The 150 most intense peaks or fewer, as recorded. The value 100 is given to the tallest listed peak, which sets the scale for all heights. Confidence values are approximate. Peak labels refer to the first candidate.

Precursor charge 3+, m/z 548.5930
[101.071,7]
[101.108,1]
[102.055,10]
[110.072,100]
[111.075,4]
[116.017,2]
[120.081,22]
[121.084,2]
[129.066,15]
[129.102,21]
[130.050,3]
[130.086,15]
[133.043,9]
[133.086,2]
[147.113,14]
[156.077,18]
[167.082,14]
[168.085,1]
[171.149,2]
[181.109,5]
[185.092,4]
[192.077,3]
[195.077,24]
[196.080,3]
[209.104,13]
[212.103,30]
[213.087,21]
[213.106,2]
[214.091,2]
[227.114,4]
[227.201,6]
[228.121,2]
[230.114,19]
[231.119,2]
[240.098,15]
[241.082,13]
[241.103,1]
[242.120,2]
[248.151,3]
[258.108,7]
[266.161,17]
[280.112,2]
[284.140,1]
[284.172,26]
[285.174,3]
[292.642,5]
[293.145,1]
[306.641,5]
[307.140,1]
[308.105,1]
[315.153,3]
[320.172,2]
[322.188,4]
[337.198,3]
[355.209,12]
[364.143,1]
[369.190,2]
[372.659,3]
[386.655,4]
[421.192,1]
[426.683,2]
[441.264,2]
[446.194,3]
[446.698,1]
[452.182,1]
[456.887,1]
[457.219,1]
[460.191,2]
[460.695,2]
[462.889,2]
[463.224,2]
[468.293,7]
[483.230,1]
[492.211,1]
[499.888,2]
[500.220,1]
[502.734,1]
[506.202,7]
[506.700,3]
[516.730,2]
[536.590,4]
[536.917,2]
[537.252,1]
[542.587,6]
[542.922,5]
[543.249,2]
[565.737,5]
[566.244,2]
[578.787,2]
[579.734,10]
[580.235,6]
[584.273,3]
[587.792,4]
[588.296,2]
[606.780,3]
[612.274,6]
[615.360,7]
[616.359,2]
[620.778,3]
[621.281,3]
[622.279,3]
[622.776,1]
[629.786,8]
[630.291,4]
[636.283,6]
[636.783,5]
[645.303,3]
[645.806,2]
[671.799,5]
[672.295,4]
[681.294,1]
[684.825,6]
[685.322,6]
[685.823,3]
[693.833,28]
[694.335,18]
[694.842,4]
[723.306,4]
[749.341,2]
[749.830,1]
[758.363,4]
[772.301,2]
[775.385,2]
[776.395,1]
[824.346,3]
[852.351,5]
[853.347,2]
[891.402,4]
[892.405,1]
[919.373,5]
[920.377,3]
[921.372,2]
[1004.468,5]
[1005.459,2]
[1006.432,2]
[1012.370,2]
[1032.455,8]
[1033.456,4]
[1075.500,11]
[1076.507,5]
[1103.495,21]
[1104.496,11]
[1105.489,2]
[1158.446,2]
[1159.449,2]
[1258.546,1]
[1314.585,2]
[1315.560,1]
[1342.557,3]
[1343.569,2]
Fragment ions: 147.11 (y(1)+ +K), 284.17 (y(2)+ +H), 355.21 (y(3)+ +A), 468.29 (y(4)+ +L), 615.36 (y(5)+ +F), 775.39 (y(6)+ +C[+57.0215]), 587.79 (y(9)++ +RNE), 645.30 (y(10)++ +D), 693.83 (y(11)++ +P), 462.89 (y(11)+++), 258.11 (b(2)+ +QE), 129.10 (y(1)-H2O+), 130.09 (y(1)-NH3+), 266.16 (y(2)-H2O+), 337.20 (y(3)-H2O+), 578.79 (y(9)-H2O++), 684.83 (y(11)-H2O++), 685.32 (y(11)-NH3++), 240.10 (b(2)-H2O+), 241.08 (b(2)-NH3+), 452.18 (b(4)-H2O+), 723.31 (b(6)-NH3+), 852.35 (b(7)-NH3+), 1012.37 (b(8)-NH3+), 506.20 (b(8)-H2O++), 579.73 (b(9)-H2O++), 636.28 (b(10)-H2O++), 671.80 (b(11)-H2O++), 101.07 (a(1)+), 230.11 (a(2)+), 542.59 (parent-H2O+++), 181.11 (internal AH-CO), 185.09 (internal PD-CO), 209.10 (internal AH), 213.09 (internal PD), 280.11 (internal C[+57.0215]F-CO), 308.11 (internal C[+57.0215]F), 322.19 (internal LAH), 369.19 (internal PDR), 421.19 (internal C[+57.0215]FL), 483.23 (internal PDRN), 612.27 (internal PDRNE), 772.30 (internal PDRNEC[+57.0215]), 101.11 (immonium K), 102.06 (immonium E), 110.07 (immonium H), 120.08 (immonium F), 133.04 (immonium C(cam)), 111.08 (immonium H M+1), 121.08 (immonium F M+1), 214.09 (internal PD M+1), 231.12 (a(2)+ M+1), 241.10 (b(2)-H2O+ M+1), 285.17 (y(2)+ M+1), 463.22 (y(11)+++ M+1), 506.70 (b(8)-H2O++ M+1), 542.92 (parent-H2O+++ M+1), 580.24 (b(9)-H2O++ M+1), 588.30 (y(9)++ M+1), 616.36 (y(5)+ M+1), 636.78 (b(10)-H2O++ M+1), 645.81 (y(10)++ M+1), 672.30 (b(11)-H2O++ M+1), 685.82 (y(11)-NH3++ M+1), 694.34 (y(11)++ M+1), 694.84 (y(11)++ M+2), 776.40 (y(6)+ M+1)
Proposed peptides:
1. QEPDRNEC[+57.0215]FLAHK: very high, 99%
Molecular formula: C69H106N22O23S | Monoisotopic mass: 1642.7522 Da | Mass error: +3.0 ppm | Share of listed intensity explained: 62% | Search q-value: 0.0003 | Protein match: Albumin (ALB, P49822) | Measured neutral mass: 1642.757 Da | Residues the ladder does not order: Q1-E2, R5-E7

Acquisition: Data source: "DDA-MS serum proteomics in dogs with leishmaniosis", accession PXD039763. In terms of species, the sample is from Canis lupus familiaris. Sample conditions: material: serum; extract: SCX elution 100 mM NH4HCO3. The protease here was trypsin. These spectra were measured on Q Exactive.